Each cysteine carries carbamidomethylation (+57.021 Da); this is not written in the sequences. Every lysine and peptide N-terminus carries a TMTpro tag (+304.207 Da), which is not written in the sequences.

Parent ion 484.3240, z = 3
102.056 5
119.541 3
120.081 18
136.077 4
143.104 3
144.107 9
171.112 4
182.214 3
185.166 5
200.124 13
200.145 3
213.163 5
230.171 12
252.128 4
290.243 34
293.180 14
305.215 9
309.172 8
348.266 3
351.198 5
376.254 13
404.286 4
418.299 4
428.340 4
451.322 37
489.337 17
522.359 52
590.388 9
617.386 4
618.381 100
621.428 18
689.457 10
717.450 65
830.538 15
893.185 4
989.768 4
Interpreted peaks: {"102.056": "E immonium", "171.112": "internal VA", "185.166": "internal VL-CO", "213.163": "internal VL", "305.215": "intact tag", "376.254": "b(1)", "451.322": "y(1)", "489.337": "b(2)", "522.359": "y(2)", "590.388": "a(3)", "618.381": "b(3)", "621.428": "y(3)", "689.457": "a(4)", "717.450": "b(4)", "830.538": "b(5)"}
Candidate peptides:
- ALEVLVAK, 0.99
Modifications: only the fixed ones; Monoisotopic mass: 1449.9416 Da; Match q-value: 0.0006; Source protein: Aldo-keto reductase family 1 member A1 (Akr1a1, Q9JII6); Protein positions: 146-153; Stretches of unproven order: none

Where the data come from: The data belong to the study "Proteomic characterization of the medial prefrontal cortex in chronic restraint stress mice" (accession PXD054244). Organism of origin: Mus musculus. Sample conditions: material: medial prefrontal cortex. Protease: trypsin. Mass spectrometer: Orbitrap Fusion Lumos.